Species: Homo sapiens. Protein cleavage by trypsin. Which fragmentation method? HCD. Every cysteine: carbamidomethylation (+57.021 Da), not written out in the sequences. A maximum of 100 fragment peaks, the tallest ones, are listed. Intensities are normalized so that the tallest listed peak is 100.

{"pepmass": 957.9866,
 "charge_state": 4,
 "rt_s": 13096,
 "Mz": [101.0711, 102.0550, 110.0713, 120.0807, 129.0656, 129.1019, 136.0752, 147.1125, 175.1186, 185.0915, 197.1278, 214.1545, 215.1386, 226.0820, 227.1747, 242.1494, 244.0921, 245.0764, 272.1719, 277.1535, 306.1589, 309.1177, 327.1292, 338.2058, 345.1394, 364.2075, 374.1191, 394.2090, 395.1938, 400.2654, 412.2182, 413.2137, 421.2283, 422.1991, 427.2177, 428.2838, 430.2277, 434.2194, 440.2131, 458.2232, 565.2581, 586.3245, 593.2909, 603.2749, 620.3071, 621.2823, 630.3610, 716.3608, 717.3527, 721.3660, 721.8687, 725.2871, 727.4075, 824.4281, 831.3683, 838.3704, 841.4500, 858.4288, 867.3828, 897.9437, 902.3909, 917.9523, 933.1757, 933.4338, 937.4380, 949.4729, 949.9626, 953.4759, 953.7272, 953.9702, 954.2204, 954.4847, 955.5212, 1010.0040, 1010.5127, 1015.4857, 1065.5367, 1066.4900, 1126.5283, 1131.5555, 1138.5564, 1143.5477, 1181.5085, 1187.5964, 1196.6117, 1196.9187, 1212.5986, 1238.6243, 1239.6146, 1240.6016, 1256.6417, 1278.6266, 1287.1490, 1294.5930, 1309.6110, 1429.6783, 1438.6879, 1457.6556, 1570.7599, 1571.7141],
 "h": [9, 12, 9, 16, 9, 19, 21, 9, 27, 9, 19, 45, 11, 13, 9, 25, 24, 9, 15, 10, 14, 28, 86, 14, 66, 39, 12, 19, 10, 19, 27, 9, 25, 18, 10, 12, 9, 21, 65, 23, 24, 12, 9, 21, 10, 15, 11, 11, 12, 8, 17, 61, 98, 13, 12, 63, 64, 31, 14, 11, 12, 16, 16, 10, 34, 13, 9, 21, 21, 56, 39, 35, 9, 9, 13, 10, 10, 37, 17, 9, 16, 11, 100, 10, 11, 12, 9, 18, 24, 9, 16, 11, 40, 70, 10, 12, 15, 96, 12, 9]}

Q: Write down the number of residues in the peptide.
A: The peptide is 33 residues long.

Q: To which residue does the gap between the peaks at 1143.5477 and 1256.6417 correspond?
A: Peak-to-peak difference 113.0940; matches leucine or isoleucine (L/I), residue mass 113.0841.

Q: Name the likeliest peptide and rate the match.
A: QILASKEEEDLPSIEQLAHQIEDEEINPTEKPR - very high

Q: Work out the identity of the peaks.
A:
101.0711  a(1)
102.0550  E immonium
110.0713  H immonium
175.1186  y(1)
214.1545  a(2)
242.1494  b(2)
272.1719  y(2)
338.2058  b(3)-NH3
364.2075  y(6)(2+)
374.1191  internal EED
400.2654  y(3)
412.2182  y(7)-H2O(2+)
421.2283  y(7)(2+)
427.2177  internal PSIE
620.3071  b(11)-NH3(2+)
630.3610  y(5)
716.3608  y(18)(3+)
727.4075  y(6)
824.4281  y(7)-NH3
841.4500  y(7)
858.4288  y(22)(3+)
917.9523  y(15)(2+)
953.4759  y(16)(2+)
953.7272  parent-NH3(4+)
953.9702  b(17)-NH3(2+)
1010.0040  y(17)(2+)
1010.5127  b(9)-H2O
1065.5367  y(18)-NH3(2+)
1126.5283  b(10)-NH3
1138.5564  y(19)(2+)
1143.5477  b(10)
1238.6243  y(21)(2+)
1239.6146  b(11)-NH3
1256.6417  b(11)
1278.6266  y(22)-NH3(2+)
1287.1490  y(22)(2+)
1429.6783  b(25)-NH3(2+)
1438.6879  y(12)-H2O
Probable co-eluting peptide: ENTIYIDEVLCMQMR, charge 2, m/z 957.94; its peaks: b(2) 244.0921, y(2) 306.1589, b(3) 345.1394, y(3) 434.2194, b(4) 458.2232, y(4) 565.2581, b(5) 621.2823, y(5) 725.2871, y(6) 838.3704, y(7) 937.4380, y(9) 1181.5085, y(10) 1294.5930, y(11) 1457.6556